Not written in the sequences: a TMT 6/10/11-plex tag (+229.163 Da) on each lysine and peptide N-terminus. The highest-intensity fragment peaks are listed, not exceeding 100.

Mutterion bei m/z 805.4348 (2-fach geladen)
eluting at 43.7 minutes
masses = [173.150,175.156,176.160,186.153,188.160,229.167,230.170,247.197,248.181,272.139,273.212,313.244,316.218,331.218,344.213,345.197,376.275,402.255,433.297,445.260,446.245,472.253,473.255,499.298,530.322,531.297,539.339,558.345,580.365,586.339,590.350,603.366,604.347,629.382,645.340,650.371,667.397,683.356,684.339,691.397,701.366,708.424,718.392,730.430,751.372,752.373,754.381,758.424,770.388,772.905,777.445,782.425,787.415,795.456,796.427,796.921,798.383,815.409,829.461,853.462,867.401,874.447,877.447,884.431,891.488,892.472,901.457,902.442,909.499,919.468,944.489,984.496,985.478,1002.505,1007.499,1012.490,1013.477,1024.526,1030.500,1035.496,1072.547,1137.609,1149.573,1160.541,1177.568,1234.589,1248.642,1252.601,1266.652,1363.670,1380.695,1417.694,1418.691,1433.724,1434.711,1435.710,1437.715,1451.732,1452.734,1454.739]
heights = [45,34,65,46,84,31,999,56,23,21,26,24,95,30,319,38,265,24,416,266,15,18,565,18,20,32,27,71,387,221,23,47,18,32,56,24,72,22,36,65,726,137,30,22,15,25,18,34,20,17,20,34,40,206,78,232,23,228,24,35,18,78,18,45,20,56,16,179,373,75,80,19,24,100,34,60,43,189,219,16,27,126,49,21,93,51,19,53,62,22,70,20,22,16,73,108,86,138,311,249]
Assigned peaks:
376.275: y1 +K
433.297: y2 +G
580.365: y3 +F
708.424: y4 +Q
795.456: y5 +S
909.499: y6 +N
1024.526: y7 +D
1137.609: y8 +L
1266.652: y9 +E
344.213: b1 +N
473.255: b2 +E
586.339: b3 +L
701.366: b4 +D
815.409: b5 +N
902.442: b6 +S
1030.500: b7 +Q
1177.568: b8 +F
1234.589: b9 +G
691.397: y4-17
777.445: y5-18
891.488: y6-18
892.472: y6-17
446.245: y6-18^2+
1007.499: y7-17
1248.642: y9-18
683.356: b4-18
684.339: b4-17
798.383: b5-17
884.431: b6-18
1012.490: b7-18
1013.477: b7-17
1160.541: b8-17
316.218: a1
445.260: a2
558.345: a3
787.415: a5
874.447: a6
1002.505: a7
1149.573: a8
796.427: precursor-18^2+
796.921: precursor-17^2+
230.170: whole tag
ID: NELDNSQFGK [confident]
Modifications: only the fixed ones | Molecular formula: C64[13C]8H114N16[15N]2O23 | Calculated mass: 1608.8513 Da | Residues the ladder does not order: none

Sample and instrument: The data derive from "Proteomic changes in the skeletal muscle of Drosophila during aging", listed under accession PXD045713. Sampled organism(s): Drosophila melanogaster. Conditions of this sample: run type: fraction series; strain: w1118; material: thorax (skeletal muscle), male; mixed conditions: age 1 week and 8 weeks; fraction: 9. Enzymatic digestion was performed using trypsin. The instrument was Orbitrap Fusion, and the fragmentation method was HCD.